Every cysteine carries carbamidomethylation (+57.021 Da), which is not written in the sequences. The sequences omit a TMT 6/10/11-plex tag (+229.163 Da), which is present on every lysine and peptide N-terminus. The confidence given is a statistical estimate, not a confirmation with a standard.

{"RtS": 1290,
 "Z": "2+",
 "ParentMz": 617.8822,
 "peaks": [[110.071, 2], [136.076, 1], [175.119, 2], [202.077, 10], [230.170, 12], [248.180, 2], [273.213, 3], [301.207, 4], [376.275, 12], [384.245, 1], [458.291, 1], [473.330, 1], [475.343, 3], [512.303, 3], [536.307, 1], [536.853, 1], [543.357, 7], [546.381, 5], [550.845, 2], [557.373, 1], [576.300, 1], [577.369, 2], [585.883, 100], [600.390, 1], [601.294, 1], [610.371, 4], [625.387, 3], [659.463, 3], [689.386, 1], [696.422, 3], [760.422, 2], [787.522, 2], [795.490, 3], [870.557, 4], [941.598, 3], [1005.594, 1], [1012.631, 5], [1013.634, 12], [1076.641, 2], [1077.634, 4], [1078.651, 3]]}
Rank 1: AM(ox)QLAVK
Match probability: 0.99
Monoisotopic mass: 1233.7521 Da
Cleavages seen: 6 of 6
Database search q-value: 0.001
Protein match: 3-oxoacyl-[acyl-carrier-protein] synthase 2 (fabF, A0AAD1DXB4)
Residues: 282-288
Order not fixed by the main ion series: none
Marked peaks:
230.170 → cleaved tag
273.213 → a1
301.207 → b1
376.275 → y1
384.245 → b2-CH4SO
475.343 → y2
512.303 → b3-CH4SO
546.381 → y3
576.300 → b3
585.883 → p-CH4SO 2+
625.387 → b4-CH4SO
659.463 → y4
689.386 → b4
696.422 → b5-CH4SO
760.422 → b5
787.522 → y5
795.490 → b6-CH4SO
870.557 → y6-CH4SO

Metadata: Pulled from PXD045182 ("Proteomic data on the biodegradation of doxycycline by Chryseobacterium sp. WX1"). Sampled organism(s): Chryseobacterium sp. P567. Recorded for this sample: strain: WX1; material: cells; time: 24 h; medium: doxycycline degradation medium. Enzyme used for proteolysis: trypsin. Precursors were fragmented using HCD; instrument: Orbitrap Exploris 480.